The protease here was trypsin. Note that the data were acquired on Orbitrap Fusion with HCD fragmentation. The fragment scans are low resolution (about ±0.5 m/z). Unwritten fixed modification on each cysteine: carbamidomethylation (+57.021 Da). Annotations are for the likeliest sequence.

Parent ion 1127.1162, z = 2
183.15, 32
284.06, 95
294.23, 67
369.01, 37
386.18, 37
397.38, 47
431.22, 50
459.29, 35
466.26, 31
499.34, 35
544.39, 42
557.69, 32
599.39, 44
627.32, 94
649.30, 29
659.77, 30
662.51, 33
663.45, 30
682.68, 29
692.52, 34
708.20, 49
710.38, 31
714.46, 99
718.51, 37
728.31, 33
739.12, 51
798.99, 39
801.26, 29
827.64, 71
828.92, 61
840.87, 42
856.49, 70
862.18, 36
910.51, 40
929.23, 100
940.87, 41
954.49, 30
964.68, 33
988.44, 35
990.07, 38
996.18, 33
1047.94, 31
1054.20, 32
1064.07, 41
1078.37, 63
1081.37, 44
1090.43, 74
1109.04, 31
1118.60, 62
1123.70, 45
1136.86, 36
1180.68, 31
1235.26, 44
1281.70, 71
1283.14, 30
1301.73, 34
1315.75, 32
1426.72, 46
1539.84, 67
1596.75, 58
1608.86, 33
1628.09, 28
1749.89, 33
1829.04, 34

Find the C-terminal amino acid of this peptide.
R = arginine.

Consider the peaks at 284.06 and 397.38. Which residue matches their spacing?
The gap is 113.32, which matches leucine or isoleucine (L/I), residue mass 113.08.

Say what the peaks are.
y4	459.29
y6	627.32
y7	714.46
y8	827.64
y9	964.68
y11	1180.68
y12	1281.70
y15	1596.75
y15++	798.99
y17++	929.23
b3	284.06
b4	397.38
b5	544.39
b13	1426.72
b14	1539.84
b9-H2O	954.49

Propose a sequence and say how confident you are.
* ILGLFLDSITTDHISPAGNIR [99%]